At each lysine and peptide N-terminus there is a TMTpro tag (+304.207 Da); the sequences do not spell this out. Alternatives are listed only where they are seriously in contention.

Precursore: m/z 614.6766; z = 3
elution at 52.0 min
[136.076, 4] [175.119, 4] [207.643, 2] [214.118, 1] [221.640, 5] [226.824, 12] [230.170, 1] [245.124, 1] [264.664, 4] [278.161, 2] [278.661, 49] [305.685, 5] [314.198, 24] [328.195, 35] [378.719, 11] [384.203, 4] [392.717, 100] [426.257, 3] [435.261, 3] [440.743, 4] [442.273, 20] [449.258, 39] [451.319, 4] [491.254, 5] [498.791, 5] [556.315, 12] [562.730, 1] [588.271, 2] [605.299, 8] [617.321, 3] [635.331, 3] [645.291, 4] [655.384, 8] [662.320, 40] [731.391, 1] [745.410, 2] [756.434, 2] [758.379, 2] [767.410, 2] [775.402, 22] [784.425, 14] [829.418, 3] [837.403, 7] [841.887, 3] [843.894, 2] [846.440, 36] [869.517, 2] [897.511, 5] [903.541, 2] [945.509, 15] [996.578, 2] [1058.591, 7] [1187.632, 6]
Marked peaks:
* 175.119 = y1
* 214.118 = int NV
* 221.640 = b1^2
* 245.124 = y2-NH3
* 278.661 = b2^2
* 328.195 = b3^2
* 384.203 = b4-NH3^2
* 392.717 = b4^2
* 440.743 = b5-NH3^2
* 442.273 = b1
* 449.258 = b5^2
* 491.254 = y5
* 498.791 = b6^2
* 556.315 = b2
* 588.271 = y6-NH3
* 605.299 = y6
* 645.291 = y7-NH3
* 655.384 = b3
* 662.320 = y7
* 756.434 = a4
* 758.379 = y8-NH3
* 775.402 = y8
* 784.425 = b4
* 829.418 = y9-NH3
* 846.440 = y9
* 869.517 = a5
* 897.511 = b5
* 945.509 = y10
* 996.578 = b6
* 1058.591 = y11
* 1187.632 = y12
Possible identities:
1. HNVELVAIGNGTASR - high, 99%
Modifications: only the fixed ones
Calculated mass: 1841.0080 Da
Mass error: -0.0 ppm
Share of listed intensity explained: 82%
Bond coverage: 11 of 14
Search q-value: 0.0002
Precursor neutral mass: 1841.008 Da

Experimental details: Protease used: trypsin. Measured on Orbitrap Fusion Lumos.